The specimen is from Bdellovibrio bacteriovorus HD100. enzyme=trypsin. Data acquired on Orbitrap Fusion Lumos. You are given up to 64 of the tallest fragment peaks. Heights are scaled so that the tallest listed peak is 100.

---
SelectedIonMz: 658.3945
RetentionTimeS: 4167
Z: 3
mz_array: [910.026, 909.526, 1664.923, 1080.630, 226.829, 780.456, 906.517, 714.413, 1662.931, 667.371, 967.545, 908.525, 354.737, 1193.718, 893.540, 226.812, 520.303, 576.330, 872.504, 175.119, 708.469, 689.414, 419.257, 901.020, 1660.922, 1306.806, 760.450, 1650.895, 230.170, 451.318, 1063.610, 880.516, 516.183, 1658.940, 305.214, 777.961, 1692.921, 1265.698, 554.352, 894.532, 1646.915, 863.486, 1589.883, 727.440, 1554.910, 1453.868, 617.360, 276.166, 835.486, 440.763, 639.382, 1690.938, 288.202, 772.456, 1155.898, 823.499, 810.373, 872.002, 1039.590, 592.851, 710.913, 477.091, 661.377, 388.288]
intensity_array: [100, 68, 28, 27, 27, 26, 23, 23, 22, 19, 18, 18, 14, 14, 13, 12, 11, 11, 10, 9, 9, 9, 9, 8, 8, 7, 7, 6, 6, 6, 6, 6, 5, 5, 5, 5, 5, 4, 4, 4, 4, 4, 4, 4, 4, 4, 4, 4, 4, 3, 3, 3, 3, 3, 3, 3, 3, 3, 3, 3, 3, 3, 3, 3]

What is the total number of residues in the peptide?
It contains 12 residues.

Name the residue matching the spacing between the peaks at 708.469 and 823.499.
The peaks are 115.030 apart, matching aspartate (D) with residue mass 115.027.

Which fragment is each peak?
ion	m/z
y7	1080.630
b4	780.456
b3	667.371
y6	967.545
y3²⁺	354.737
y8	1193.718
b5	893.540
b2	520.303
y1	175.119
y3	708.469
b1	419.257
y9	1306.806
y7-NH3	1063.610
y5	880.516
whole tag	305.214
y11²⁺	777.961
b9	1265.698
y5-NH3	863.486
y10²⁺	727.440
y11	1554.910
y10	1453.868
y2	276.166
y5²⁺	440.763
a3	639.382
y4	823.499

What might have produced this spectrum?
[+304.2071]-NTFLIISGDK[+304.2071]TR [almost certain]
Probable second peptide in the scan: [+304.2071]-AAELAGNDTIPVEITR [z=3] - b3 576.330, y5 617.360, b4 689.414, y6 714.413, b5 760.450